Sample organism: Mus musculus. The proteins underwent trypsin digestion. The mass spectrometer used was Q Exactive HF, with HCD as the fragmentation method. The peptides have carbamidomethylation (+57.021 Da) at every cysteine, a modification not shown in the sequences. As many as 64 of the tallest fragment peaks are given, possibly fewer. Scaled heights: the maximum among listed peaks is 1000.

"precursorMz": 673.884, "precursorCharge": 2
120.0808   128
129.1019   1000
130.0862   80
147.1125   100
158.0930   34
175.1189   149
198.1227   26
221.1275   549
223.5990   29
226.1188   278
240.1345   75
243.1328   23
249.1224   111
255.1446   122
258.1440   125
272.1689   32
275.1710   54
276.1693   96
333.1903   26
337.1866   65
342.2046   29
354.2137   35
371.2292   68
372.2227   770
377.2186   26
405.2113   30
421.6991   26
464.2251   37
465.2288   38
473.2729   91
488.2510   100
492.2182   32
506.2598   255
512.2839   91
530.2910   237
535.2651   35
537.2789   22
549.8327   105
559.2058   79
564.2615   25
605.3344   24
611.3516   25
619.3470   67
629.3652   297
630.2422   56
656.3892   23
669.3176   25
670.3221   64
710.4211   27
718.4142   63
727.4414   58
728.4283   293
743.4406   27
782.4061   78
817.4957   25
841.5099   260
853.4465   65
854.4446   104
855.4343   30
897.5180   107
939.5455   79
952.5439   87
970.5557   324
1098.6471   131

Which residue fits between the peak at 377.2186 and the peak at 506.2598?
Peak-to-peak difference 129.0412; matches glutamate (E), residue mass 129.0426.

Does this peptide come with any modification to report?
No reportable modification.

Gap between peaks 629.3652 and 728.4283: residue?
Gap 99.0631: valine (V), residue mass 99.0684.

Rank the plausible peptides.
TFKEIVVGTPQK
Est. probability: 99%

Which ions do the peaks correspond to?
ion	m/z
imm(F)	120.0808
y1-H2O	129.1019
y1-NH3	130.0862
y1	147.1125
int PQ-CO	198.1227
a2	221.1275
int PQ	226.1188
int EI	243.1328
b2	249.1224
y2-NH3	258.1440
y2	275.1710
int FK	276.1693
int EIV	342.2046
y3-H2O	354.2137
int KEI	371.2292
y3	372.2227
b3	377.2186
int FKE	405.2113
y4	473.2729
b4-H2O	488.2510
b4	506.2598
y5-H2O	512.2839
y5	530.2910
y10 2+	549.8327
y6-H2O	611.3516
b5	619.3470
y6	629.3652
y7-H2O	710.4211
b6	718.4142
y7	728.4283
y8	841.5099
y9-H2O	952.5439
y9	970.5557
y10	1098.6471

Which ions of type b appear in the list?
b2, b3, b4, b5 and b6.

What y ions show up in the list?
y1, y2, y3, y4, y5, y6, y7, y8, y9 and y10.